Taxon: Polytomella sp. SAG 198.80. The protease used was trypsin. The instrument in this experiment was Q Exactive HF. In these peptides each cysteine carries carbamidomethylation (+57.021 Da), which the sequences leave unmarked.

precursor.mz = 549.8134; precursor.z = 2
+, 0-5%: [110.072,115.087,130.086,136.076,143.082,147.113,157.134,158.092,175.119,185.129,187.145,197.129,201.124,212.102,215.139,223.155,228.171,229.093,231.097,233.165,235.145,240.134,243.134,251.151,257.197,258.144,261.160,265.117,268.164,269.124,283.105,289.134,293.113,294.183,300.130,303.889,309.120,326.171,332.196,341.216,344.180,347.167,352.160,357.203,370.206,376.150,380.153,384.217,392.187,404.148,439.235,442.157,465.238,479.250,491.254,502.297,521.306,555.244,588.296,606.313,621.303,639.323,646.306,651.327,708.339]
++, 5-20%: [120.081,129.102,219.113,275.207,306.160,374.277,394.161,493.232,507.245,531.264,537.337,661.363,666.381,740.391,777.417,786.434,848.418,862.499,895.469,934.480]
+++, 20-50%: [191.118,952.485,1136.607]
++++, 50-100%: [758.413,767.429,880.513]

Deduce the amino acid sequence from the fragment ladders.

Given a precursor m/z of 549.8134 and a charge of 2+, the neutral mass equals 1097.612 Da.

y ions in order from the C-terminus, measured from water plus a proton (19.018):
y1 147.113: +128.095 = K
y2 275.207: +128.094 = K
y3 374.277: +99.070 = V
y4 537.337: +163.060 = Y
y5 666.381: +129.044 = E
y6 767.429: +101.048 = T
y7 880.513: +113.084 = L/I
From the last y ion up to MH+: 218.11 = maybe A + F; order not shown

b ions read from the N-terminal end; the starting point is a proton (1.007):
b2 219.113: +218.106 = maybe A + F; order not shown
b3 332.196: +113.083 = L/I

So far the sequence reads {218.106}LTEYVKK, with masses in place of the unread parts. Each L may be isoleucine.

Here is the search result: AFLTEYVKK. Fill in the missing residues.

AF accounts for the 218.106 gap (calc. 218.106).
The whole peptide comes to 1097.612 Da, against 1097.612 measured.

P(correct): 0.99
Marked peaks:
y7 880.513
y6 767.429
a2 191.118
TEY internal 394.161
y5 666.381
F immonium 120.081
b2 219.113
y2 275.207
y4 537.337
LTEY internal 507.245
TEYV internal 493.232
y3 374.277
y7-18 862.499
y1-18 129.102
LTE internal 344.180
y1 147.113
FL-28 internal 233.165
TE internal 231.097
LTE-18 internal 326.171
VK internal 228.171
Y immonium 136.076
LT internal 215.139
y2-18 257.197
EY internal 293.113
b3 332.196
y6^2 384.217
y1-17 130.086
TEY-18 internal 376.150
LT-18 internal 197.129
FL internal 261.160
EY-28 internal 265.117
LT-28 internal 187.145